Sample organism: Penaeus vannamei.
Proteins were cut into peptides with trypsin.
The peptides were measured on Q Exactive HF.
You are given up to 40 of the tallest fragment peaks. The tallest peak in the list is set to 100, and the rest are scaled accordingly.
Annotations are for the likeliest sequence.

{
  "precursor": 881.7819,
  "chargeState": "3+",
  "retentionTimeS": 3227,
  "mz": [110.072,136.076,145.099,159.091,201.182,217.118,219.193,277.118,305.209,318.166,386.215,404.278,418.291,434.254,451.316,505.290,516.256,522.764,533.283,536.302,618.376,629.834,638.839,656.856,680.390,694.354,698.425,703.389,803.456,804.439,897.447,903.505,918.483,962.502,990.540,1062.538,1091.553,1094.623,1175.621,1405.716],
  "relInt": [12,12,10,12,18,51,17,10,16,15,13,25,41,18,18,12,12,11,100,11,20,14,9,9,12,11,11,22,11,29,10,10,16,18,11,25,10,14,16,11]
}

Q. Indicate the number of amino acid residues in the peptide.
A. The peptide has 23 residues.

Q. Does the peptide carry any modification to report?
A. Yes. What should be reported: an iTRAQ 8-plex tag on the N-terminus.

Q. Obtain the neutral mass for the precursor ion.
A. 2642.324 Da, found by subtracting 1.00728 from the m/z and multiplying the difference by 3.

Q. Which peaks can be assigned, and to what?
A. 533.283 = y4+, 703.389 = y6+, 804.439 = y7+, 962.502 = y9+, 1091.553 = y10+, 434.254 = b1+, 505.290 = b2+, 618.376 = b3+, 803.456 = b6+, 918.483 = b7+, 1062.538 = b9+, 1175.621 = b10+, 1405.716 = b12+, 516.256 = y4-NH3+, 277.118 = int EF

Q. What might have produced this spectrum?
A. (+304.21)-EALGGADSGLTEFESATGIPNRF (confidence 99%)

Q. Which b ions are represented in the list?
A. b1, b2, b3, b6, b7, b9, b10 and b12.

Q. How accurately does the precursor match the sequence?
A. The error is +4.1 ppm relative to the theoretical m/z of 881.7783.